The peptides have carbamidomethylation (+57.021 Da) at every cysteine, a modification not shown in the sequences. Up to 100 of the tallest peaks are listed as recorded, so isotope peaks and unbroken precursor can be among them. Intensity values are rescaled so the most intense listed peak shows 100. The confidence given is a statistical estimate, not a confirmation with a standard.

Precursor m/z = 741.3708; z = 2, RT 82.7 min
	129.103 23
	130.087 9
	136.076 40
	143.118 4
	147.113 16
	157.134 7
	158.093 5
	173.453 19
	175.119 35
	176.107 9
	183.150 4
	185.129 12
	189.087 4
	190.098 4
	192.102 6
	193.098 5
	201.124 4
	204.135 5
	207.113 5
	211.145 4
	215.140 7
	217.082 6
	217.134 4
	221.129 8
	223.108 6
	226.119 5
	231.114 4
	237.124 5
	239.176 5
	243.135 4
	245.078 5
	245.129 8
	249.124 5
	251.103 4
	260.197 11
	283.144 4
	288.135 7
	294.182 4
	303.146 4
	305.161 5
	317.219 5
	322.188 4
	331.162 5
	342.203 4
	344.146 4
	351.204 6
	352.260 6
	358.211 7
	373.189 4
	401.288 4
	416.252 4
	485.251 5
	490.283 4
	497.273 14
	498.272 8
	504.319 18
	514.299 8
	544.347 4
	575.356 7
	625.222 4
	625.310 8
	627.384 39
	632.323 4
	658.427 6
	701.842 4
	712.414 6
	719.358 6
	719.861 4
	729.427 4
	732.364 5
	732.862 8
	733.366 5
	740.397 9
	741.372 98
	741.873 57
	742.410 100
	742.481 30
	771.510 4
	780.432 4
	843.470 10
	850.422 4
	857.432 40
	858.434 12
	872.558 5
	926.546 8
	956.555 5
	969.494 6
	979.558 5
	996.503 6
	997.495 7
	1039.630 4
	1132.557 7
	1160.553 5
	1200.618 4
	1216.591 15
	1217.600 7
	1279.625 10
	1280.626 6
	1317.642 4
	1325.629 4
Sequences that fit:
  FTGYRPQFYFR | secure
Elemental formula: C73H96N18O16; Monoisotopic mass: 1480.7252 Da; Cleavages seen: 6 of 10; Taxon: Fusobacterium nucleatum; Residues whose order the peaks leave open: F1-T2, G3-R5, P6-Q7
Assigned peaks: [(136.076, "imm Y"), (158.093, "y_1-NH3"), (175.119, "y_1"), (221.129, "a_2"), (231.114, "b_2-H2O"), (249.124, "b_2"), (288.135, "b_3-H2O"), (305.161, "y_2-NH3"), (322.188, "y_2"), (373.189, "internal PQF"), (485.251, "y_3"), (625.310, "b_5"), (632.323, "y_4"), (732.364, "p-H2O++"), (732.862, "p-NH3++"), (733.366, "p-NH3++ isotope"), (741.372, "p++"), (741.873, "p++ isotope"), (850.422, "b_7"), (857.432, "y_6"), (858.434, "y_6 isotope"), (969.494, "a_8"), (996.503, "y_7-NH3"), (997.495, "b_8"), (1132.557, "a_9"), (1160.553, "b_9"), (1216.591, "y_9-NH3"), (1217.600, "y_9-NH3 isotope"), (1317.642, "y_10-NH3")]

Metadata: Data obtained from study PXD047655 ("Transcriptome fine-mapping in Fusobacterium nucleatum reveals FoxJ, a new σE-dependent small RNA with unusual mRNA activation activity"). Biological source: Fusobacterium nucleatum subsp. nucleatum ATCC 23726. Experimental condition: strain: ATCC 23726; material: cells; genome: NZ_CP028109.1. Enzymatic digestion was performed using trypsin. The fragmentation method was HCD, and the measurements were made on Orbitrap Fusion.